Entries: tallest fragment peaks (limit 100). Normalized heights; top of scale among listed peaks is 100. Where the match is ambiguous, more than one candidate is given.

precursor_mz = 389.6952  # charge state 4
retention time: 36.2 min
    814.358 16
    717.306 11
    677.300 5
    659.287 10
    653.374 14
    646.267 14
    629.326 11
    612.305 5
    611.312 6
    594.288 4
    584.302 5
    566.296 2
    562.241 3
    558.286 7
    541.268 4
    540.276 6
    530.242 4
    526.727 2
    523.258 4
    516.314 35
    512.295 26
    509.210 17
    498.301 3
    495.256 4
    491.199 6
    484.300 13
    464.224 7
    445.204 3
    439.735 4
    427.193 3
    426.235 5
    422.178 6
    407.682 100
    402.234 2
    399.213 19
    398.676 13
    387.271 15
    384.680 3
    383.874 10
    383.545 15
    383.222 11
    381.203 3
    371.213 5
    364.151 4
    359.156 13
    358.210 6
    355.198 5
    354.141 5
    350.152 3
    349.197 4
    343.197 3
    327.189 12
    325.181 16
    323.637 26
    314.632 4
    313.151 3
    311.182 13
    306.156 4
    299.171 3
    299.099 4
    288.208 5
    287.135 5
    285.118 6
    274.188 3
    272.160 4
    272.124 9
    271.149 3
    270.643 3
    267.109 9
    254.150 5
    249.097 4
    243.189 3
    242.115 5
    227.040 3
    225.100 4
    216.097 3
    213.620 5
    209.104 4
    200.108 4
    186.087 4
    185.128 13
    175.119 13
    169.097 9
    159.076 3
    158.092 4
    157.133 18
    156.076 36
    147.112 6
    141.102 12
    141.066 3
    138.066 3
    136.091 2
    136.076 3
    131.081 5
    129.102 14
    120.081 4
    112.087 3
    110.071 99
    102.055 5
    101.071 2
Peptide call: LASATNAIPAHSHEH (high)
Formula: C66H102N22O22; Calculated monoisotopic mass: 1554.7539 Da; Error: -1.4 ppm; Explained intensity: 60%; Bond coverage: 12 of 14; Order taken from the database: L1-A2, T5-N6
Identified fragments:
m/z 156.076: y1
m/z 285.118: y2
m/z 422.178: y3
m/z 509.210: y4
m/z 646.267: y5
m/z 323.637: y5 2+
m/z 216.097: y5 3+
m/z 717.306: y6
m/z 359.156: y6 2+
m/z 814.358: y7
m/z 407.682: y7 2+
m/z 272.124: y7 3+
m/z 464.224: y8 2+
m/z 185.128: b2
m/z 272.160: b3
m/z 343.197: b4
m/z 558.286: b6
m/z 629.326: b7
m/z 138.066: y1-H2O
m/z 267.109: y2-H2O
m/z 491.199: y4-H2O
m/z 314.632: y5-H2O 2+
m/z 350.152: y6-H2O 2+
m/z 398.676: y7-H2O 2+
m/z 254.150: b3-H2O
m/z 426.235: b5-H2O
m/z 540.276: b6-H2O
m/z 611.312: b7-H2O
m/z 157.133: a2
m/z 131.081: AS-CO internal
m/z 141.066: AS-H2O internal
m/z 141.102: PA-CO internal
m/z 158.092: NA-CO internal
m/z 159.076: AS internal
m/z 169.097: PA internal
m/z 186.087: NA internal
m/z 209.104: AH internal
m/z 225.100: HS internal
m/z 287.135: ATN internal
m/z 299.171: NAI internal
m/z 306.156: PAH internal
m/z 354.141: SHE internal
m/z 659.287: PAHSHE internal
m/z 102.055: imm E
m/z 110.071: imm H
Probably mixed in: RNQLHEVIR (3+, m/z 388.89): y1 175.119, b2 271.149, y3 387.271, b4 512.295, y4 516.314, y5 653.374

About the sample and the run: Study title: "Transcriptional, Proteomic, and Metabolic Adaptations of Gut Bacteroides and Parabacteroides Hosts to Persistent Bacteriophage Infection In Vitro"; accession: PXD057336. enzyme=trypsin. Instrument and fragmentation method: Orbitrap Exploris 480, HCD.